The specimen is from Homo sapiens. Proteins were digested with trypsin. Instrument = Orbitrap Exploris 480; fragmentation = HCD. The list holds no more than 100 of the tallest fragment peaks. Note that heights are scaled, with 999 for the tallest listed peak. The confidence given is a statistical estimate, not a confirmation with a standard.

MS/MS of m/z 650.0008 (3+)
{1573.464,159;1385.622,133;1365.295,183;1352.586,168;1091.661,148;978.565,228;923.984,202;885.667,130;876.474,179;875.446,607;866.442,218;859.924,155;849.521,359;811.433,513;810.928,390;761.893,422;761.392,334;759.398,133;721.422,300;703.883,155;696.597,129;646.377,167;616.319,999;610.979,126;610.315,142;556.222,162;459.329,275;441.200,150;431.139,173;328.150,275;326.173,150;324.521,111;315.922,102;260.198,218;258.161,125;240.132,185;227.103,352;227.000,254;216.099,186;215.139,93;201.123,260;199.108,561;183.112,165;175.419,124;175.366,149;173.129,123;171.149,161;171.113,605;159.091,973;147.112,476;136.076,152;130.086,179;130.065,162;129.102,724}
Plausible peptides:
1. TPEVDDEALEKFDKALK (prob. 99%)
Formula: C86H138N20O31; Calculated monoisotopic mass: 1946.9837 Da; Cleavages seen: 13 of 16; Protein: Beta-lactoglobulin (LGB, P02754); Organism: Bos taurus; Neutral mass: 1946.981 Da; Residues whose order the peaks leave open: E7-A8, F12-D13, K14-A15
Identified fragments: 147.112 -> y1; 260.198 -> y2; 459.329 -> y4; 721.422 -> y6; 849.521 -> y7; 978.565 -> y8; 1091.661 -> y9; 646.377 -> y11++; 703.883 -> y12++; 761.392 -> y13++; 810.928 -> y14++; 875.446 -> y15++; 923.984 -> y16++; 616.319 -> y16+++; 199.108 -> b2; 328.150 -> b3; 129.102 -> y1-H2O; 130.086 -> y1-NH3; 866.442 -> y15-H2O++; 171.113 -> a2; 326.173 -> PEV internal; 431.139 -> DDEA internal; 441.200 -> PEVD internal; 556.222 -> PEVDD internal; 761.893 -> y13++ M+1; 811.433 -> y14++ M+1